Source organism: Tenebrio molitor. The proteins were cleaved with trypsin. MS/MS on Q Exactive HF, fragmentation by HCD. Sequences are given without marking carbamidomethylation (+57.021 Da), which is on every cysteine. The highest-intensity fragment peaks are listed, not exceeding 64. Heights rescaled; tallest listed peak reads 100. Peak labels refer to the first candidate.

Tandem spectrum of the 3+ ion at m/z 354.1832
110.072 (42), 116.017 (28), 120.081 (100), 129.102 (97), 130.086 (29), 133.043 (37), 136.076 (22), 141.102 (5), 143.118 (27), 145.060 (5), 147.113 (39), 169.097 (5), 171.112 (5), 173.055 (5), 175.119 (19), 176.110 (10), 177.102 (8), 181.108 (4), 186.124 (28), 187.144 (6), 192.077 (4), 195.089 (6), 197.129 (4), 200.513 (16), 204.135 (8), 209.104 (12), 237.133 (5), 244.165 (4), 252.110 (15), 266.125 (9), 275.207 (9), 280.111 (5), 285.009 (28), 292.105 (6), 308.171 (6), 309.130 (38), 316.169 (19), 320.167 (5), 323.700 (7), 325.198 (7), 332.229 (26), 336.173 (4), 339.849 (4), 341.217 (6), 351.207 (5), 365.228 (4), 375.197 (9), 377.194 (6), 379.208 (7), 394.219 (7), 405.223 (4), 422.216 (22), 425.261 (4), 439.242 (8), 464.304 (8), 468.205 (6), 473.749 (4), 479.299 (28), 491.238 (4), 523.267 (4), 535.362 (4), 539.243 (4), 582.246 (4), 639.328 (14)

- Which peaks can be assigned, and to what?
  y(1) (147.113), y(2) (275.207), y(3) (332.229), y(4) (479.299), y(5) (639.328), y(5)++ (320.167), y(7)++ (405.223), y(8)++ (473.749), y(8)+++ (316.169), b(2) (252.110), b(3) (309.130), b(4) (422.216), b(5) (582.246), y(1)-H2O (129.102), y(1)-NH3 (130.086), a(4) (394.219), int. GL-CO (143.118), int. GL (171.112), int. GK (186.124), int. HG (195.089), int. HGL (308.171), int. HGLC (468.205), imm. H (110.072), imm. F (120.081), imm. C(cam) (133.043)

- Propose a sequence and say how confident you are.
  1. [+43.0058]-AHGLCFGKK: probable, 90%